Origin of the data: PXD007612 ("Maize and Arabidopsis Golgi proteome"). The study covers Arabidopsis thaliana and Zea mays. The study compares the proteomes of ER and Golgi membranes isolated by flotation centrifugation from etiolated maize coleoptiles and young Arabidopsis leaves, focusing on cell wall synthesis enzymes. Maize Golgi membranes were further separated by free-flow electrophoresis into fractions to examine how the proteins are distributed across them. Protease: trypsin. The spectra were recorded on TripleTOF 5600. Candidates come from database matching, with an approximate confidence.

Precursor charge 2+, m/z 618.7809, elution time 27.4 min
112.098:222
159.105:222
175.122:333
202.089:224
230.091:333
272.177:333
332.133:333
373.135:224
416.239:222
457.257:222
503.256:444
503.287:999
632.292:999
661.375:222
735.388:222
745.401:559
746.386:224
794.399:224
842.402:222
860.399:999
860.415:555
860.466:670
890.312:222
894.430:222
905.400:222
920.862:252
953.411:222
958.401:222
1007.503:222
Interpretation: GGDFDLESGSPR 99%
Modified residues: none; Molecular formula: C51H77N15O21; Theoretical neutral mass: 1235.5418 Da; Intensity explained: 39%; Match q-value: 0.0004; Neutral mass: 1235.547 Da; Stretches of unproven order: G1-D3, G9-S10
Ion assignments: [(175.122, "y1"), (272.177, "y2"), (416.239, "y4"), (503.256, "y5"), (632.292, "y6"), (745.401, "y7"), (860.415, "y8"), (1007.503, "y9"), (842.402, "y8-18"), (202.089, "a3")]